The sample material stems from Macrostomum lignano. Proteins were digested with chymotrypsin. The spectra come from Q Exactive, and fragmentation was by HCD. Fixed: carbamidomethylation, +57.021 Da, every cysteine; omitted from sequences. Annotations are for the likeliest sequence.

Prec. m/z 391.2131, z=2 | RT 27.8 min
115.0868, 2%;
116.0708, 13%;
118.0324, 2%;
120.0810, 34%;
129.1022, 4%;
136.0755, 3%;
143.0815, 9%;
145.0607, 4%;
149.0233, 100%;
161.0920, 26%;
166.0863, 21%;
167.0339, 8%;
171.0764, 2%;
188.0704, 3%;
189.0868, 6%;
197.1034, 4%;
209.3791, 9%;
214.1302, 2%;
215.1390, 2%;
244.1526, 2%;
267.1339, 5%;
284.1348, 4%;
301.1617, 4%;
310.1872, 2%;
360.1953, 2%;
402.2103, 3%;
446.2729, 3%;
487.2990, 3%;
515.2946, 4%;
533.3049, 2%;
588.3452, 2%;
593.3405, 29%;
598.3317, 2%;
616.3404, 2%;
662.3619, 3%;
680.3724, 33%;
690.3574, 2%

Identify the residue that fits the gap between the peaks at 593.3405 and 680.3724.
With a residue mass of 87.0320, serine (S) matches the gap of 87.0319.

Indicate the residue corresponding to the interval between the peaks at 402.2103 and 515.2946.
The gap comes to 113.0843. The residue that fits is leucine or isoleucine (L/I), residue mass 113.0841.

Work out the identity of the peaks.
166.09 y1, 267.13 y2, 593.34 y5, 680.37 y6, 189.09 b2, 402.21 b4, 515.29 b5, 616.34 b6, 662.36 y6-H2O, 171.08 b2-H2O, 598.33 b6-H2O, 161.09 a2, 487.30 a5, 588.35 a6, 145.06 int. SG, 214.13 int. GR, 215.14 int. LT, 301.16 int. SGR, 120.08 F immonium

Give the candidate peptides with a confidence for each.
1. TSGRLTF (98%)

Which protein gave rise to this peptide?
VWFD domain-containing protein (A0A1I8H5S9), residues 1404 to 1410 (shared; other genes: 3).